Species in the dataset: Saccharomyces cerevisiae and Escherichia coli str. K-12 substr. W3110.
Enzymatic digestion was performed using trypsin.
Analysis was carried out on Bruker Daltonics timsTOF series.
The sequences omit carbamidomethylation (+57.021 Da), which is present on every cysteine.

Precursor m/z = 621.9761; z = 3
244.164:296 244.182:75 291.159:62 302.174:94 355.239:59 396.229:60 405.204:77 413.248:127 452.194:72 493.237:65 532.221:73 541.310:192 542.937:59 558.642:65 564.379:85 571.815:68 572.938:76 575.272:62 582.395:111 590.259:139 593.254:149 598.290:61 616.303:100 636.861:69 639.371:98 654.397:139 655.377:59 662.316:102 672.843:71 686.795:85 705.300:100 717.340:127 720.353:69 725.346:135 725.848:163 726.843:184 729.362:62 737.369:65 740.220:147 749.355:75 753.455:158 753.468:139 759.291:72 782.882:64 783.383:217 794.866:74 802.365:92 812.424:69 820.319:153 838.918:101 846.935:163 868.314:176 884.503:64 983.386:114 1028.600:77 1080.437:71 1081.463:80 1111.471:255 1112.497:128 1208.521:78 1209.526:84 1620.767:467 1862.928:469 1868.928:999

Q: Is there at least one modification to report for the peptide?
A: Nope.

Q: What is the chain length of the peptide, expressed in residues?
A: Residues: 16.

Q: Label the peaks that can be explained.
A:
244.164: y2 +PK
590.259: y5 +ACD
705.300: y6 +D
820.319: y7 +D
983.386: y8 +Y
1111.471: y9 +K
662.316: y11²⁺ +IV
782.882: y13²⁺ +LQ
846.935: y14²⁺ +K
413.248: b4
541.310: b5 +Q
654.397: b6 +I
753.468: b7 +V
1620.767: b14
717.340: y12-H2O²⁺
396.229: b4-NH3
571.815: b10-NH3²⁺
802.365: b14-NH3²⁺
616.303: p-NH3³⁺

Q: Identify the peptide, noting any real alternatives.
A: GNKLQIVKYDDACDPK
Conf.: 0.99
Competing matches: none in contention

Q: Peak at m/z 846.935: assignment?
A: m/z 846.935 is assigned as y14²⁺, that is, the last 14 residues (KLQIVKYDDACDPK), charge 2+.

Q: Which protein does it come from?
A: Leu/Ile/Val-binding protein (livJ, P0AD98, Escherichia coli), residues 64 to 79 (shared; other genes: 1).

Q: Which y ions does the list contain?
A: y2, y5, y6, y7, y8, y9, y11, y13 and y14.